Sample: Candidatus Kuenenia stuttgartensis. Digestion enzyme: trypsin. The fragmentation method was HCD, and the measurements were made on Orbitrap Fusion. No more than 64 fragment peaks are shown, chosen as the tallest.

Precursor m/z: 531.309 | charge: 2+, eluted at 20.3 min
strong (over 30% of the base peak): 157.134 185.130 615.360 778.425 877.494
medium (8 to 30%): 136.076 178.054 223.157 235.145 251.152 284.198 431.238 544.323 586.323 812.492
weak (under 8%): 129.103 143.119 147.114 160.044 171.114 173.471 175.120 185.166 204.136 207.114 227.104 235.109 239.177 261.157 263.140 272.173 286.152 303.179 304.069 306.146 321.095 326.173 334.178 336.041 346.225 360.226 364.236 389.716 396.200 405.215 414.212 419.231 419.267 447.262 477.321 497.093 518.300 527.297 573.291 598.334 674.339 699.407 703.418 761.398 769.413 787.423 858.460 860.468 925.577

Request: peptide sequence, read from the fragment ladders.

The precursor is at m/z 531.309, its charge is 2+, and its neutral mass is 1060.603 Da.

The y series is read from the C-terminus and starts from water plus a proton (19.018):
y1 175.120: +156.102 = R
y2 303.179: +128.059 = Q
y3 431.238: +128.059 = Q
y4 544.323: +113.085 = L/I
y5 615.360: +71.037 = A
y6 778.425: +163.065 = Y
y7 877.494: +99.069 = V
Difference between MH+ and the last y ion: 184.12 = a gap (could be A + L/I, in either order)

b series, reading in from the N-terminus, initial value a proton (1.007):
b2 185.130: +184.123 = a gap (could be A + L/I, in either order)
b3 284.198: +99.068 = V
b4 447.262: +163.064 = Y
b5 518.300: +71.038 = A

Sequence with mass gaps: (184.123 Da)VYALQQR. Any L could be I.

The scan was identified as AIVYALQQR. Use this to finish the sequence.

AI accounts for the 184.123 gap (calc. 184.121).
The peptide's calculated mass is 1060.603 Da.

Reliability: near certain, 99%
Fragment matches:
  175.12 y1 +R
  303.18 y2 +Q
  431.24 y3 +Q
  544.32 y4 +L
  615.36 y5 +A
  778.43 y6 +Y
  389.72 y6^2
  877.49 y7 +V
  185.13 b2 +AI
  284.20 b3 +V
  447.26 b4 +Y
  518.30 b5 +A
  286.15 y2-NH3
  414.21 y3-NH3
  527.30 y4-NH3
  598.33 y5-NH3
  761.40 y6-NH3
  860.47 y7-NH3
  157.13 a2
  419.27 a4
  207.11 int(YA-CO)
  235.11 int(YA)
  235.15 int(VY-CO)
  263.14 int(VY)
  334.18 int(VYA)
  136.08 immonium Y